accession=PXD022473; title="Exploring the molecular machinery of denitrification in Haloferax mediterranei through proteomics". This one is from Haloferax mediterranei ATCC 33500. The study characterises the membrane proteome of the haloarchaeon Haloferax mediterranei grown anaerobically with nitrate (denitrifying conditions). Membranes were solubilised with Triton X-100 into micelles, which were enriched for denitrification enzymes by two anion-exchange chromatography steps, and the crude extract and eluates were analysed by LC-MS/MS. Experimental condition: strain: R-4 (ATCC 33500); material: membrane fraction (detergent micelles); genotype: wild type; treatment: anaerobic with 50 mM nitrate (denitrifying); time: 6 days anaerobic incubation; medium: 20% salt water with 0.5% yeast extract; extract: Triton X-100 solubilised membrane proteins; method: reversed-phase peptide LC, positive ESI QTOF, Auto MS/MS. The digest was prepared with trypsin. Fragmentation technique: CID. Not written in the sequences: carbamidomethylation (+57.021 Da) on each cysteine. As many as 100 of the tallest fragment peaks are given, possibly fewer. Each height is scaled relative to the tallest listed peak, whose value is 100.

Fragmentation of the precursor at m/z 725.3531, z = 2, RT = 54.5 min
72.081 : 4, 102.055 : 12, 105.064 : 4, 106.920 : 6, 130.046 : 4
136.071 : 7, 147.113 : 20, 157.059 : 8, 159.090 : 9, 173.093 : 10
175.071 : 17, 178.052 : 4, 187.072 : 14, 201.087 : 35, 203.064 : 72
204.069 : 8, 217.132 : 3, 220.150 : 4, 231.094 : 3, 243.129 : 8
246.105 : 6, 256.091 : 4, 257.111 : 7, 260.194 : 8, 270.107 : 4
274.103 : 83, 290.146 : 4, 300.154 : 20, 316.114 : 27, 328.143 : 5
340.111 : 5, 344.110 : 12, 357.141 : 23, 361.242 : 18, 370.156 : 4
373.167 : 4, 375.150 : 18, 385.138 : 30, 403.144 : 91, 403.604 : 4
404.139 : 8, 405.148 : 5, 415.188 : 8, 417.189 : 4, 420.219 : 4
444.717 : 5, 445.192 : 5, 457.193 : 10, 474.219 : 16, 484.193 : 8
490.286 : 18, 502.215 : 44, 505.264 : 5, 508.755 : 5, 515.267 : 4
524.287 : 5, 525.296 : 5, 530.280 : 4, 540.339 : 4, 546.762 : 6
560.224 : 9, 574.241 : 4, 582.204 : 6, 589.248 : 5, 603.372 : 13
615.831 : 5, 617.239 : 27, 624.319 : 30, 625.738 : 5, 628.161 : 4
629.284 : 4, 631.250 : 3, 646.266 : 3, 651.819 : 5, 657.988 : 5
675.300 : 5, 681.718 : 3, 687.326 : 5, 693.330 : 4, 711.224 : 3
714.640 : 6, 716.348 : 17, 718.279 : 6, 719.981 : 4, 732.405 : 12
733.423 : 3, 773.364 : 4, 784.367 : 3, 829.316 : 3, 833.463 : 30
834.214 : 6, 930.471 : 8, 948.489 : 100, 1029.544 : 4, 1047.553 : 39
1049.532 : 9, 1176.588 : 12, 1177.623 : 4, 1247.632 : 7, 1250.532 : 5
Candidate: SDAEVDTELETLK
Assignment confidence: confident
Other contenders: none
Modified residues: none
Chemical formula: C60H100N14O27
Calculated mass: 1448.6882 Da
Bond coverage: 11 of 12
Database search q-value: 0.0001
Taxon: Haloferax mediterranei
Observed mass: 1448.692 Da
Order not fixed by the main ion series: S1-D2
Interpreted peaks: 72.081 (Imm-V), 102.055 (Imm-E), 147.113 (y1), 173.093 (internal-AE-CO), 175.071 (a2), 187.072 (internal-DA), 201.087 (internal-AE), 203.064 (b2), 204.069 (b2 isotope), 246.105 (a3), 256.091 (b3-H2O), 260.194 (y2), 274.103 (b3), 300.154 (internal-AEV), 316.114 (internal-DAE), 361.242 (y3), 375.150 (a4), 385.138 (b4-H2O), 403.144 (b4), 445.192 (internal-EVDT), 474.219 (a5), 490.286 (y4), 502.215 (b5), 515.267 (y9-H2O++), 524.287 (y9++), 589.248 (a6), 603.372 (y5), 617.239 (b6), 624.319 (y11++), 716.348 (precursor-H2O++), 718.279 (b7), 732.405 (y6), 829.316 (b8-H2O), 833.463 (y7), 930.471 (y8-H2O), 948.489 (y8), 1029.544 (y9-H2O), 1047.553 (y9), 1176.588 (y10), 1247.632 (y11)